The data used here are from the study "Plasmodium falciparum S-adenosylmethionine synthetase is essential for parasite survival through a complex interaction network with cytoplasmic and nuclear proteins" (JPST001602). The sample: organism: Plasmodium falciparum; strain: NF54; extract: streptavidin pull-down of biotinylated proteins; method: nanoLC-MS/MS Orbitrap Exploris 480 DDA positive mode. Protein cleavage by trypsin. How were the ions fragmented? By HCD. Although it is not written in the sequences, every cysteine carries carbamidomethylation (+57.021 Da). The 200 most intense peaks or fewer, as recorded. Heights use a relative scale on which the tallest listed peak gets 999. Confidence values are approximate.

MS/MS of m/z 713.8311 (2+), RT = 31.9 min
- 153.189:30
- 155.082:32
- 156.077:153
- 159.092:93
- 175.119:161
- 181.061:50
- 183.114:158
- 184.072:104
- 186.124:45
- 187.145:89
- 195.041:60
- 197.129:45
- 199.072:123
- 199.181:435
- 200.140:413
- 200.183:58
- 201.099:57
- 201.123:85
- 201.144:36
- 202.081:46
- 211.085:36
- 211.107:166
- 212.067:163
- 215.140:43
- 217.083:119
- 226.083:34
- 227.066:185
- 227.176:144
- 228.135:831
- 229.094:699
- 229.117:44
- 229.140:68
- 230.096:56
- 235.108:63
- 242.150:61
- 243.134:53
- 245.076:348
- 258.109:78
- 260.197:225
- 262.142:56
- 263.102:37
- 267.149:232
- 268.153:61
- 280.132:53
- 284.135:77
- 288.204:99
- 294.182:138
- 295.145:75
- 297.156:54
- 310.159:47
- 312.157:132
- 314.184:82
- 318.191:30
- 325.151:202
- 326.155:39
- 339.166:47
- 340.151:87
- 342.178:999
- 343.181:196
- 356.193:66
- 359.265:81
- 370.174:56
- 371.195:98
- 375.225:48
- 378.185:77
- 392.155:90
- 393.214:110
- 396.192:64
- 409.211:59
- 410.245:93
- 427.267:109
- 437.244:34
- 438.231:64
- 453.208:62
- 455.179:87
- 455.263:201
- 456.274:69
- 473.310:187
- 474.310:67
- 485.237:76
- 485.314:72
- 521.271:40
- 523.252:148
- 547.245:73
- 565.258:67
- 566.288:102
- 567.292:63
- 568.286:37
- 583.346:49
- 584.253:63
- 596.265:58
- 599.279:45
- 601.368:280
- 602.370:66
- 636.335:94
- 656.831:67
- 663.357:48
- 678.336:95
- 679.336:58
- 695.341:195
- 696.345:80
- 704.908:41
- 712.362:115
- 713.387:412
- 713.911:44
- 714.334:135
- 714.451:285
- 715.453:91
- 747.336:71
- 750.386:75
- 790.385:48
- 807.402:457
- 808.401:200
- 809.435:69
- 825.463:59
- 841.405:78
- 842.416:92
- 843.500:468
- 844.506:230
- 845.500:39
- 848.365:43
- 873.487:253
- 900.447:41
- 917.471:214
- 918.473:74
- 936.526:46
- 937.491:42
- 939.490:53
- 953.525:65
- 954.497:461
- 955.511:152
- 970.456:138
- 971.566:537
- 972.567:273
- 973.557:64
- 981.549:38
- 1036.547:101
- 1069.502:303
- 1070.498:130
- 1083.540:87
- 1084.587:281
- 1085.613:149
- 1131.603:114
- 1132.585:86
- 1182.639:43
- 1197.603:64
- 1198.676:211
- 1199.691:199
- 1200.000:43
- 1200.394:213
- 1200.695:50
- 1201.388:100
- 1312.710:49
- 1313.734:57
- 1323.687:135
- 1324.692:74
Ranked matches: {"EDIDFGNINDFK": 0.90}
Monoisotopic mass: 1425.6412 Da; Error: +4.5 ppm; Backbone bonds with an ion: 8 of 11
Interpreted peaks: y2 294.182, y3 409.211, y4 523.252, y5 636.335, y6 750.386, y7 807.402, y9 1069.502, b2 245.076, y7-NH3 790.385, b2-H2O 227.066, b3-H2O 340.151, b4-H2O 455.179, a2 217.083, y7 iso1 808.401, y9 iso1 1070.498
Another precursor seems to contribute: INNLQEIQNVIK [z=2] - b2 228.135, y2 260.197, b3 342.178, y3 359.265, b4 455.263, y4 473.310, y5 601.368, b6 712.362, y6 714.451, y7 843.500, y10 1198.676